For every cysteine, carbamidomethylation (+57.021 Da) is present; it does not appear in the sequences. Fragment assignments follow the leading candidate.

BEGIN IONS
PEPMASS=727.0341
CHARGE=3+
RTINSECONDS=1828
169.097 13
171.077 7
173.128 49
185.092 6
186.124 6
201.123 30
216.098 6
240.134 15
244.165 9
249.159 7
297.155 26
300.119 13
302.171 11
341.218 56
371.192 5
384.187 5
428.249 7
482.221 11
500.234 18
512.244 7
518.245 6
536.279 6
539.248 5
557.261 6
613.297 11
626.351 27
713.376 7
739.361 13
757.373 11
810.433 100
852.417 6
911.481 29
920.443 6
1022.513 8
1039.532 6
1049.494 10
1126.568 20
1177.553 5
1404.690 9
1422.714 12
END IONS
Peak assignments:
244.165 y2 +PK
341.218 y3 +P
428.249 y4 +S
626.351 y6 +PT
713.376 y7 +S
810.433 y8 +P
911.481 y9 +T
1039.532 y10 +Q
1126.568 y11 +S
1422.714 y14 +PAQ
201.123 b2 +TV
302.171 b3 +T
518.245 b5 +SE
757.373 b8 +PAA
1022.513 y10-NH3
371.192 b4-H2O
500.234 b5-H2O
739.361 b8-H2O
173.128 a2
169.097 int(PA)
185.092 int(PS)
216.098 int(QS)
240.134 int(PAA)
297.155 int(PAQ)
384.187 int(PAQS)
512.244 int(PAQSQ)
536.279 int(PAAPAQ)
613.297 int(PAQSQT)
Proposed peptide: TVTSEPAAPAQSQTPSPTSPPK 0.99
Mods: none
Calculated mass: 2178.0804 Da
Error: +0.0 ppm
Measured neutral mass: 2178.080 Da
Order not shown by the fragments: T1-V2, S4-E5, P6-A8, P9-Q11, P17-T18, P21-K22

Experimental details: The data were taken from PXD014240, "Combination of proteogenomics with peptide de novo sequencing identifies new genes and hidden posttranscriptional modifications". Sample: Sordaria macrospora. Sample conditions: strain: R19027 (wild type); genotype: wild type; genome: PRJNA391581; material: mycelium; time: 7 days; medium: BMM liquid medium; method: trypsin digestion, pH 8. Proteins were subjected to digestion with trypsin.